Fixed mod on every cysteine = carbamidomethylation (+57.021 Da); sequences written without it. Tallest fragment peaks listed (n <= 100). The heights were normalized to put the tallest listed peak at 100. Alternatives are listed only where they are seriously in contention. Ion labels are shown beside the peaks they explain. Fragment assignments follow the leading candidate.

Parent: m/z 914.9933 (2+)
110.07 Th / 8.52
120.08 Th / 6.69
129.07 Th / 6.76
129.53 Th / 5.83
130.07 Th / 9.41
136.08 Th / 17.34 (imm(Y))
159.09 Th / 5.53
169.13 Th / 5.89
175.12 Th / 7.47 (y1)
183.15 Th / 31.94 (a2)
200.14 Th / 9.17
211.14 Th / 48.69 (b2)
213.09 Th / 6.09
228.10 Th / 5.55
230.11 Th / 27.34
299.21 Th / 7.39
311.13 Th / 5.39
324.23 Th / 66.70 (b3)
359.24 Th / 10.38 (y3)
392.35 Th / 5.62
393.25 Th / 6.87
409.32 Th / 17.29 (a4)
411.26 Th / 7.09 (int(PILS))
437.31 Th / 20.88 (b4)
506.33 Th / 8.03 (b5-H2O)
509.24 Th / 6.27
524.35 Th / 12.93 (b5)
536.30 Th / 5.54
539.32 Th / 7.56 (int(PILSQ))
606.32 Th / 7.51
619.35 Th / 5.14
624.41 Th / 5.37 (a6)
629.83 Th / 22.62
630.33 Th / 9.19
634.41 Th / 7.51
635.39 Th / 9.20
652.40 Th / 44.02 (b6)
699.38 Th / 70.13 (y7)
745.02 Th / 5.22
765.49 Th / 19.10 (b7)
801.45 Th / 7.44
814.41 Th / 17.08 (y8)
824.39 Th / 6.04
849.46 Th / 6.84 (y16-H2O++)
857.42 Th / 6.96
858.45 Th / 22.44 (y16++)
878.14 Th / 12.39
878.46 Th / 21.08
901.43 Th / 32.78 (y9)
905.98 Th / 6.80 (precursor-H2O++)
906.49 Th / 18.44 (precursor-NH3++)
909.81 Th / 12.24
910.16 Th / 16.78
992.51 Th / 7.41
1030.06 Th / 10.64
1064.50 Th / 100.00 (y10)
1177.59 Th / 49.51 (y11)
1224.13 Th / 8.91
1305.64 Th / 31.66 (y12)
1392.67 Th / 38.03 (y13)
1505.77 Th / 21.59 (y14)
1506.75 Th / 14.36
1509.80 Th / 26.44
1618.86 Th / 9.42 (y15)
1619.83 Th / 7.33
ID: LPILSQIYSDGPGEALR (confident, 99%)
Precursor error: -0.6 ppm | Matched intensity: 68% | Bonds covered: 12 of 16 | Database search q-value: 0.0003 | Precursor neutral mass: 1827.972 Da | Cleavage: one end was not made by the enzyme | Order not fixed by the main ion series: G11-E14, A15-L16

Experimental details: Sampled organism(s): Homo sapiens. The study asks how the ubiquitin ligase adaptor SPOP modifies ZMYND8 in clear cell renal cell carcinoma and drives mTOR inhibitor resistance. For this dataset, tagged ZMYND8 was co-expressed with ubiquitin and SPOP in 293T cells and immunopurified (anti-HA or anti-Flag) to map ubiquitination sites. Sample conditions: strain: HEK293T; material: cell lysate immunoprecipitate; genotype: overexpression of tagged ZMYND8, ubiquitin and SPOP. For digestion, trypsin was used. For these measurements the instrument was LTQ Orbitrap Elite. Where isotope peaks gave a fragment's charge, it was converted to its singly charged m/z.